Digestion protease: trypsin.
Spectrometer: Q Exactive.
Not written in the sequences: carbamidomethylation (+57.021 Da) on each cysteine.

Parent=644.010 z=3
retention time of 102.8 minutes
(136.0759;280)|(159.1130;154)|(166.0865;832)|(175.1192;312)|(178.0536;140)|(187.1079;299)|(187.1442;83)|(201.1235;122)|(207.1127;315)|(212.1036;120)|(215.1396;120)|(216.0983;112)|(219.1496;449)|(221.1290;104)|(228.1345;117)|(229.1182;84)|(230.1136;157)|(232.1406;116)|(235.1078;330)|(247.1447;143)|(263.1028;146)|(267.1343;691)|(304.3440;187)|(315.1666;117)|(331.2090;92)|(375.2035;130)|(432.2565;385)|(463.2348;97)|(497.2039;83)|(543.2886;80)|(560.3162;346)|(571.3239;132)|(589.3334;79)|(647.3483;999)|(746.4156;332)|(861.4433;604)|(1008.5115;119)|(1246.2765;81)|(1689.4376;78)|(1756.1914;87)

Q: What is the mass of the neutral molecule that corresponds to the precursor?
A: 1929.008 Da, i.e. (m/z − 1.00728) × 3.

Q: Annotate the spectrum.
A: y1 +R 175.1192 | y2 +G 232.1406 | y3 +V 331.2090 | y4 +T 432.2565 | y5 +Q 560.3162 | y6 +S 647.3483 | y7 +V 746.4156 | y8 +D 861.4433 | y9 +F 1008.5115 | b2 +FV 247.1447 | b3 +Q 375.2035 | b5 +TL 589.3334 | y5-17 543.2886 | b5-18 571.3239 | a2 219.1496 | internal VS-28 159.1130 | internal VS 187.1079 | internal TL-28 187.1442 | internal TV 201.1235 | internal SF-28 207.1127 | internal QT-18 212.1036 | internal TL 215.1396 | internal SQ 216.0983 | internal VQ 228.1345 | internal QT 230.1136 | internal SF 235.1078 | internal FD 263.1028 | internal VSQ 315.1666 | internal SFFD 497.2039

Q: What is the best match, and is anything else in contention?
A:
- FVQTLVSFFDVSQTVGR - very high

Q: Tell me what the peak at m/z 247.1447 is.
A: At m/z 247.1447 the ion is b2, which denotes the first 2 residues (FV), charge 1+.

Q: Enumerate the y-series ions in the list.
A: y1, y2, y3, y4, y5, y6, y7, y8 and y9.

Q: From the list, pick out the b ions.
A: b2, b3 and b5.